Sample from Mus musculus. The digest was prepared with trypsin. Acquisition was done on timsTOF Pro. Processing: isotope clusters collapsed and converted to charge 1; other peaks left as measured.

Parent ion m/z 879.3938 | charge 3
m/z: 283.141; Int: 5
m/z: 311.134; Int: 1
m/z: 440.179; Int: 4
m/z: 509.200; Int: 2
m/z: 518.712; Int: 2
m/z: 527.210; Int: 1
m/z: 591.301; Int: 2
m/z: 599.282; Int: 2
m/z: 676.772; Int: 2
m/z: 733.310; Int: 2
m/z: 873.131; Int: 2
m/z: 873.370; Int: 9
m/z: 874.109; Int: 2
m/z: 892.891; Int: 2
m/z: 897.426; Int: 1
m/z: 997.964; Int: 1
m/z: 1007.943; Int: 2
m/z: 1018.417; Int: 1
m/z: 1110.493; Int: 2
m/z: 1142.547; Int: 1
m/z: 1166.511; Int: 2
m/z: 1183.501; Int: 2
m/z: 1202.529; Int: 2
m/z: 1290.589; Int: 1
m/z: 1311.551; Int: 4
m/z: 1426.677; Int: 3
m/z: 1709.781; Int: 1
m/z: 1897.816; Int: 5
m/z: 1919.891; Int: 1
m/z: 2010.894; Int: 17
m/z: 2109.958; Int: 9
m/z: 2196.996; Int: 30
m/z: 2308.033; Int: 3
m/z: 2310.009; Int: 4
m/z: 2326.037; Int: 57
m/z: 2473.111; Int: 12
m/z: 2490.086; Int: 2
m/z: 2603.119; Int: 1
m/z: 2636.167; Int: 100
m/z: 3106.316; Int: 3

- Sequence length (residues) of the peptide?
  19 amino acid residues.

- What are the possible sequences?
  YFESVLDREWQFYC[+57.0215]C[+57.0215]RYSK
Chance of being right: 0.99

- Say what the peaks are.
  precursor at 2636.167 | y17 at 2326.037 | y16 at 2196.996 | y14 at 2010.894 | y18 at 2473.111 | y6 at 873.370 | y15 at 2109.958 | y13 at 1897.816 | a2 at 283.141 | b3 at 440.179 | y9 at 1311.551 | y17-H2O at 2308.033 | b4-H2O at 509.200 | y8 at 1183.501 | b18 at 2490.086 | y7 2+ at 518.712 | y7-H2O at 1018.417 | b4 at 527.210 | b2 at 311.134

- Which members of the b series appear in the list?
  b2, b3, b4 and b18.

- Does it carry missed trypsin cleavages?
  2, after R8 and R16.

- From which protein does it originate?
  Dermatopontin (Dpt, Q9QZZ6), residues 119 to 137.